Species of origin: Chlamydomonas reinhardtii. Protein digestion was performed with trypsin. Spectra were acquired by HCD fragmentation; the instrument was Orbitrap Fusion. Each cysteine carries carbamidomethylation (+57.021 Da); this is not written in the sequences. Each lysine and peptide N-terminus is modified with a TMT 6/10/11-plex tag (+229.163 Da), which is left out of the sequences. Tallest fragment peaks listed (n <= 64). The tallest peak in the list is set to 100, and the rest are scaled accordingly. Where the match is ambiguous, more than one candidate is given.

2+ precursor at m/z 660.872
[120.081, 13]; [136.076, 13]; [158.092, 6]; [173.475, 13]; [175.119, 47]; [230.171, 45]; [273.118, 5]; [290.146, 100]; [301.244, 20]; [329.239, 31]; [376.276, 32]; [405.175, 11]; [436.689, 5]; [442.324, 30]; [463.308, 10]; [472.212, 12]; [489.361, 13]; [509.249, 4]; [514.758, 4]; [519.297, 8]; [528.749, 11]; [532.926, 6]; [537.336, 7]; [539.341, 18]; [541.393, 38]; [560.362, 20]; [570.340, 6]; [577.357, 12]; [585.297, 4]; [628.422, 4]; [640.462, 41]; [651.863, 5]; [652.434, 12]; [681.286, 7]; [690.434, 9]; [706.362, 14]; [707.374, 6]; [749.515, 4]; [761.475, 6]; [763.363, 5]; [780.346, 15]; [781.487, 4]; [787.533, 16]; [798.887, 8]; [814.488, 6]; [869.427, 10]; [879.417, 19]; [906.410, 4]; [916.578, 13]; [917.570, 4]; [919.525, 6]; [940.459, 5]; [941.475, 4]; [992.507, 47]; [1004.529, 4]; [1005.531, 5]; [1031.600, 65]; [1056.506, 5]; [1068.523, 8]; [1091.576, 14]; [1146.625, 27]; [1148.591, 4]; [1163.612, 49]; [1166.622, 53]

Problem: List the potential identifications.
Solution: VLVVFEDDR
Posterior probability: 99%

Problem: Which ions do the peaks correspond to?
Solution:
290.146 y2
1031.600 b7
992.507 y8
175.119 y1
230.171 cleaved tag
640.462 b4
541.393 b3
329.239 b1
442.324 b2
1146.625 b8
301.244 a1
879.417 y7
787.533 b5
780.346 y6
916.578 b6
120.081 imm F
405.175 y3
681.286 y5
158.092 y1-NH3
273.118 y2-NH3
651.863 parent-H2O^2

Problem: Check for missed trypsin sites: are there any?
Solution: There are none.

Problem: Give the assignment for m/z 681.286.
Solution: m/z 681.286, ion y5, the last 5 residues (FEDDR), charge 1+.

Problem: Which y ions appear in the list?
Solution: y1, y2, y3, y5, y6, y7 and y8.